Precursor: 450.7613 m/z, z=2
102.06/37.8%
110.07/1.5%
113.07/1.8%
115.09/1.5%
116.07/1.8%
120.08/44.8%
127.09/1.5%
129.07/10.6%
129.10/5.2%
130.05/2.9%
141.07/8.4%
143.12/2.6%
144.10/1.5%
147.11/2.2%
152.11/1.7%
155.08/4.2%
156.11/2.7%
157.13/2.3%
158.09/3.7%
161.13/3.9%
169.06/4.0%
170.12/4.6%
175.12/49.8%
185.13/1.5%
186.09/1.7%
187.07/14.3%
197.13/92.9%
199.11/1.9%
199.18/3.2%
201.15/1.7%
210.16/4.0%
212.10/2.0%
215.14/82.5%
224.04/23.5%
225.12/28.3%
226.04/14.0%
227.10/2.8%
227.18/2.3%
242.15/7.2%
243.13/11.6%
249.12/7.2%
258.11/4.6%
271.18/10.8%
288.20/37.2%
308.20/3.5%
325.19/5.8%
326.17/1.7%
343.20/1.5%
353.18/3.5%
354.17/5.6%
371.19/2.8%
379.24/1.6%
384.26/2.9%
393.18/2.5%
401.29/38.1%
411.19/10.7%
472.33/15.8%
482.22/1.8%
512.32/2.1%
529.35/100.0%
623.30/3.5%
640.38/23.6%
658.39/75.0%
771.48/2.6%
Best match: ELEGALIR, 99%
Calculated monoisotopic mass: 899.5076 Da | Mass error: +0.5 ppm | Backbone bonds with an ion: 7 of 7 | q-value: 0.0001 | Species: Bacillus subtilis
Assigned peaks:
102.06 → a1
129.07 → internal GA
157.13 → internal AL-CO
158.09 → y1-NH3
169.06 → internal EG-H2O
175.12 → y1
185.13 → internal AL
187.07 → internal EG
199.18 → internal LI-CO
215.14 → a2
225.12 → b2-H2O
227.18 → internal LI
242.15 → internal GAL
243.13 → b2
258.11 → internal EGA
271.18 → y2-NH3
288.20 → y2
354.17 → b3-H2O
371.19 → internal LEGA
384.26 → y3-NH3
401.29 → y3
411.19 → b4-H2O
472.33 → y4
482.22 → b5-H2O
512.32 → y5-NH3
529.35 → y5
640.38 → y6-H2O
658.39 → y6
771.48 → y7

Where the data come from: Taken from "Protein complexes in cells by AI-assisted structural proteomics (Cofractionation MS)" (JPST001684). Source organism: Bacillus subtilis subsp. subtilis str. 168. Conditions of this sample: strain: 168. The digesting enzyme was trypsin. Tandem mass spectra were obtained on Q Exactive.